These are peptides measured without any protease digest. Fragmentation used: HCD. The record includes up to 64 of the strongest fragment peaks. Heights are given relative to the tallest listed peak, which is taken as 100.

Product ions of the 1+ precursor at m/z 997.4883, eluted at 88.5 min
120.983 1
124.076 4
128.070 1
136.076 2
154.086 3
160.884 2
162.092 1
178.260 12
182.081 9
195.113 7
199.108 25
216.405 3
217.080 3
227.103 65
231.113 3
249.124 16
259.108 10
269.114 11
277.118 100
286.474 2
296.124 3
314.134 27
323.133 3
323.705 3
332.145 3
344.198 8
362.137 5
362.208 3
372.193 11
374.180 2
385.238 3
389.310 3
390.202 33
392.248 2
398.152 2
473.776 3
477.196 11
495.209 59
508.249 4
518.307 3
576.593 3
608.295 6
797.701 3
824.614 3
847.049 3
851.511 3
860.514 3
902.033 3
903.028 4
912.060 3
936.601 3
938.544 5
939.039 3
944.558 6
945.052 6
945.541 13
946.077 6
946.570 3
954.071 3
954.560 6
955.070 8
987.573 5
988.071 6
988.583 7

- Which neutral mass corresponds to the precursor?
  Result 996.481 Da; calc: (m/z − 1.00728) × 1.

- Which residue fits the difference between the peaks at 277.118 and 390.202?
  Subtraction gives 113.084, which matches the residue mass of leucine or isoleucine (L/I) (113.084).

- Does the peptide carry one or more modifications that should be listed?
  No modification to report.

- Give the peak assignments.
  277.118 → b2+
227.103 → internal PE
495.209 → y4+
390.202 → b3+
314.134 → internal PES
199.108 → internal PE-CO
249.124 → a2+
269.114 → y2+
477.196 → y4-H2O+
182.081 → y1+
608.295 → y5+
296.124 → internal PES-H2O
217.080 → internal ES
362.208 → a3+
136.076 → imm Y
398.152 → y3+

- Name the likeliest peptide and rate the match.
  {"EFIIPESY": 0.99}